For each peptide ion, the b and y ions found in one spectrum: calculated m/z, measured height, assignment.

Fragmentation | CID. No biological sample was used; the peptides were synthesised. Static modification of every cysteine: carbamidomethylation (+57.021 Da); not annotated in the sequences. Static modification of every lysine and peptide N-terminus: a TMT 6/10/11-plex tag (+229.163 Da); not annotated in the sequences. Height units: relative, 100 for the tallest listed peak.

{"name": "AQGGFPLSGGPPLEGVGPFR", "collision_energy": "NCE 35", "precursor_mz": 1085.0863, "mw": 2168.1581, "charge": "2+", "mz": [419.240, 429.266, 476.262, 486.287, 543.309, 575.330, 591.817, 632.352, 690.377, 691.875, 740.401, 761.394, 787.430, 813.936, 842.446, 874.478, 900.514, 934.986, 971.531, 987.546, 1044.568, 1068.584, 1101.589, 1125.605, 1182.627, 1198.642, 1269.659, 1382.743, 1408.779, 1479.795, 1537.821, 1594.843, 1626.864, 1683.885, 1693.911, 1740.907, 1750.932, 1868.965, 1995.054], "y": [2.00, 12.00, 7.00, 11.00, 22.00, 3.00, 1.00, 47.00, 52.98, 1.00, 2.00, 6.00, 5.00, 1.00, 3.00, 1.00, 17.00, 2.00, 8.00, 13.00, 13.00, 26.00, 17.00, 12.00, 24.00, 2.00, 26.00, 5.00, 6.00, 100.00, 31.01, 2.00, 7.00, 6.00, 7.00, 17.00, 4.00, 6.00, 4.00], "label": ["y3+", "b2+", "y4+", "b3+", "b4+", "y5+", "y12++", "y6+", "b5+", "y14++", "y15++", "y7+", "b6+", "y16++", "y17++", "y8+", "b7+", "y19++", "y9+", "b8+", "b9+", "y10+", "b10+", "y11+", "y12+", "b11+", "y13+", "y14+", "b13+", "y15+", "b14+", "b15+", "y16+", "y17+", "b16+", "y18+", "b17+", "y19+", "b19+"]}

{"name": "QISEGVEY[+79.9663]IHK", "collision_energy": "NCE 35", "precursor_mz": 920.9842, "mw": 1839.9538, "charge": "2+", "mz": [358.229, 376.276, 471.313, 513.335, 558.345, 577.794, 626.419, 687.387, 733.350, 742.373, 744.409, 843.477, 869.448, 972.520, 998.491, 1097.559, 1154.581, 1215.550, 1283.623, 1328.634, 1370.656, 1465.693, 1483.740], "y": [39.99, 77.98, 31.01, 46.00, 12.00, 2.00, 12.00, 66.99, 11.00, 2.00, 15.00, 100.00, 50.98, 32.01, 9.00, 15.00, 62.01, 20.00, 8.00, 20.00, 33.01, 34.01, 30.00], "label": ["b1+", "y1+", "b2+", "y2+", "b3+", "y7++", "y3+", "b4+", "b10++", "y10++", "b5+", "b6+", "y4+", "b7+", "y5+", "y6+", "y7+", "b8+", "y8+", "b9+", "y9+", "b10+", "y10+"]}

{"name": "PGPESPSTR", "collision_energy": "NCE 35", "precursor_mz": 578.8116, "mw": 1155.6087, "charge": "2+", "mz": [175.119, 230.629, 384.244, 460.251, 547.283, 610.340, 697.372, 773.379, 830.400, 881.457, 982.504], "y": [6.90, 20.69, 10.35, 6.90, 100.00, 44.82, 20.69, 13.79, 6.90, 6.90, 13.79], "label": ["y1+", "y4++", "b2+", "y4+", "y5+", "b4+", "b5+", "y7+", "y8+", "b7+", "b8+"]}

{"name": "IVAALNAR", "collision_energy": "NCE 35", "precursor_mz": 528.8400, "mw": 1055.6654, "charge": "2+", "mz": [175.119, 246.156, 308.182, 343.254, 360.199, 442.323, 473.283, 513.360, 544.320, 584.397, 615.357, 697.481, 714.426, 811.524, 882.561], "y": [10.00, 3.00, 1.00, 48.00, 3.00, 31.01, 5.00, 22.00, 10.00, 54.98, 33.01, 39.99, 100.00, 25.00, 17.00], "label": ["y1+", "y2+", "y6++", "b1+", "y3+", "b2+", "y4+", "b3+", "y5+", "b4+", "y6+", "b5+", "y7+", "b6+", "b7+"]}

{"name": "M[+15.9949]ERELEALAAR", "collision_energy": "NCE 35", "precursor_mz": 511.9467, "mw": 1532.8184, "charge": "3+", "mz": [175.119, 215.642, 246.156, 317.193, 372.224, 377.206, 430.277, 452.742, 501.314, 517.263, 552.781, 579.317, 609.323, 630.357, 644.842, 680.361, 743.441, 872.484], "y": [27.91, 2.33, 4.65, 18.60, 2.33, 6.98, 32.57, 6.98, 79.05, 18.60, 20.94, 18.60, 46.51, 100.00, 60.45, 67.43, 23.25, 16.28], "label": ["y1+", "y4++", "y2+", "y3+", "y7++", "b1+", "y4+", "b5++", "y5+", "b6++", "b7++", "y10++", "b8++", "y6+", "b9++", "b10++", "y7+", "y8+"]}

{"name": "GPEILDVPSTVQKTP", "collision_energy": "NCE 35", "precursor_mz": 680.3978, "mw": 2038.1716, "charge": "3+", "mz": [513.287, 543.821, 574.376, 593.356, 626.371, 650.869, 702.435, 801.503, 854.482, 912.038, 953.551, 962.561, 1086.636], "y": [13.05, 56.54, 17.39, 4.35, 17.39, 4.35, 34.78, 4.35, 34.78, 91.32, 100.00, 69.56, 8.70], "label": ["b3+", "y8++", "y3+", "y9++", "b4+", "y10++", "y4+", "y5+", "b6+", "b13++", "b7+", "b14++", "y8+"]}

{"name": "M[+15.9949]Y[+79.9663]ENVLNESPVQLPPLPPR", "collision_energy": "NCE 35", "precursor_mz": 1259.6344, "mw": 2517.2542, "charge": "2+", "mz": [369.224, 377.206, 579.361, 620.235, 676.414, 749.278, 789.498, 863.321, 885.499, 917.557, 962.389, 1016.625, 1071.535, 1075.473, 1113.678, 1189.516, 1200.710, 1318.559, 1329.753, 1405.591, 1443.795, 1502.644, 1556.880, 1601.712, 1655.948, 1729.771, 1769.991, 1842.855, 1899.033, 1939.907], "y": [11.00, 1.00, 4.00, 2.00, 100.00, 4.00, 16.00, 6.00, 2.00, 16.00, 14.00, 4.00, 2.00, 17.00, 47.00, 20.00, 49.00, 18.99, 21.00, 7.00, 25.00, 1.00, 22.00, 6.00, 5.00, 9.00, 8.00, 37.99, 2.00, 1.00], "label": ["y3+", "b1+", "y5+", "b2+", "y6+", "b3+", "y7+", "b4+", "y16++", "y8+", "b5+", "y9+", "y18++", "b6+", "y10+", "b7+", "y11+", "b8+", "y12+", "b9+", "y13+", "b10+", "y14+", "b11+", "y15+", "b12+", "y16+", "b13+", "y17+", "b14+"]}

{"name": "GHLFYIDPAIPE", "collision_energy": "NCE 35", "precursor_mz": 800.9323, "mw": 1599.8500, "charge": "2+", "mz": [245.113, 526.287, 538.292, 586.819, 641.314, 678.879, 684.403, 847.466, 960.550, 1075.577, 1243.667, 1356.751], "y": [18.99, 5.00, 8.00, 4.00, 3.00, 100.00, 2.00, 1.00, 6.00, 16.00, 3.00, 72.02], "label": ["y2+", "y5+", "b7++", "b8++", "y6+", "b10++", "b4+", "b5+", "b6+", "b7+", "b9+", "b10+"]}

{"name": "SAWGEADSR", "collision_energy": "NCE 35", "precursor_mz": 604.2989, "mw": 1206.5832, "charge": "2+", "mz": [175.119, 262.151, 289.132, 317.202, 388.239, 448.215, 574.319, 631.340, 634.279, 760.383, 820.358, 831.420, 891.396, 946.447, 1033.479], "y": [1.00, 91.99, 2.00, 5.00, 8.00, 8.00, 8.00, 4.00, 4.00, 22.00, 5.00, 6.00, 4.00, 100.00, 3.00], "label": ["y1+", "y2+", "y5++", "b1+", "b2+", "y4+", "b3+", "b4+", "y6+", "b5+", "y7+", "b6+", "y8+", "b7+", "b8+"]}

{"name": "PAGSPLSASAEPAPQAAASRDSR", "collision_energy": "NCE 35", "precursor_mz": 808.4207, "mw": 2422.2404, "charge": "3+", "mz": [262.151, 398.260, 455.282, 529.771, 542.314, 613.815, 752.450, 792.890, 839.482, 910.520, 941.474, 984.990, 997.552, 1013.501, 1024.042, 1049.020, 1058.534, 1068.589, 1081.556, 1125.072, 1197.631, 1226.624, 1365.721], "y": [12.00, 1.00, 1.00, 2.00, 5.00, 13.00, 3.00, 3.00, 1.00, 2.00, 5.00, 2.00, 1.00, 5.00, 1.00, 2.00, 1.00, 2.00, 100.00, 4.00, 13.00, 2.00, 2.00], "label": ["y2+", "b2+", "b3+", "y10++", "b4+", "y12++", "b6+", "y16++", "b7+", "b8+", "y19++", "y20++", "b9+", "y21++", "b20++", "y22++", "y10+", "b10+", "b21++", "b22++", "b11+", "y12+", "b13+"]}

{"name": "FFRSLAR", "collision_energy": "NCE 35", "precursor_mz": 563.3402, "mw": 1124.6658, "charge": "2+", "mz": [175.119, 246.156, 359.240, 375.224, 377.239, 384.224, 440.766, 446.272, 476.284, 524.307, 602.373, 680.408, 749.442, 767.440, 880.524, 951.561], "y": [29.83, 5.26, 10.53, 7.02, 17.54, 3.51, 10.53, 29.83, 36.84, 26.32, 5.26, 15.78, 10.53, 10.53, 7.02, 100.00], "label": ["y1+", "y2+", "y3+", "y6++", "b1+", "b4++", "b5++", "y4+", "b6++", "b2+", "y5+", "b3+", "y6+", "b4+", "b5+", "b6+"]}

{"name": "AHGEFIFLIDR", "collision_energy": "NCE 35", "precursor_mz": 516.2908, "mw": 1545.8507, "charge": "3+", "mz": [175.119, 219.637, 248.147, 290.146, 301.207, 312.669, 332.195, 386.203, 388.737, 403.230, 438.266, 442.745, 462.271, 495.288, 555.303, 572.821, 623.833, 624.330, 629.363, 663.382, 686.877, 771.399, 776.466, 884.483, 923.535], "y": [5.00, 1.00, 6.00, 5.00, 1.00, 18.99, 4.00, 68.99, 3.00, 24.00, 9.00, 70.02, 100.00, 15.00, 1.00, 18.01, 1.00, 9.00, 8.00, 58.98, 7.00, 10.00, 11.00, 6.00, 4.00], "label": ["y1+", "b2++", "b3++", "y2+", "b1+", "b4++", "y5++", "b5++", "y6++", "y3+", "b2+", "b6++", "y7++", "b3+", "y9++", "b8++", "y10++", "b4+", "b9++", "y5+", "b10++", "b5+", "y6+", "b6+", "y7+"]}